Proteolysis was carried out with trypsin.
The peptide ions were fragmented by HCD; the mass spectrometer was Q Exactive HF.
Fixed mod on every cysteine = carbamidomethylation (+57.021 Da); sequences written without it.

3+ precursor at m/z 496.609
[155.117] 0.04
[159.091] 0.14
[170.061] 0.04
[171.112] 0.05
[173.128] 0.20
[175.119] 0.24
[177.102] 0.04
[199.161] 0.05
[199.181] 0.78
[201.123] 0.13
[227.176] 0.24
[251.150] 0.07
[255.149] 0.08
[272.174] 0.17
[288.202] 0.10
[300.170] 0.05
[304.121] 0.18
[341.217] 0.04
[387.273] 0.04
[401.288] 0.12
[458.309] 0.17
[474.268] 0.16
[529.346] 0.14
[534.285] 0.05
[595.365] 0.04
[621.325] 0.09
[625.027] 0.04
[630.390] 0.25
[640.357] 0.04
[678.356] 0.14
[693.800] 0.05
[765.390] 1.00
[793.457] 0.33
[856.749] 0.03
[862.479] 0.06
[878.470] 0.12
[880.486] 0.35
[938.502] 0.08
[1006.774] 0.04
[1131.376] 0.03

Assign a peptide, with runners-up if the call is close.
WLLHDEVHAVLR (99%)

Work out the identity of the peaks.
* 159.091 = imm W
* 175.119 = y1
* 272.174 = a2
* 288.202 = y2
* 300.170 = b2
* 387.273 = y3
* 458.309 = y4
* 595.365 = y5
* 938.502 = y8

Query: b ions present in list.
b2.

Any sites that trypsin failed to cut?
Count: 0.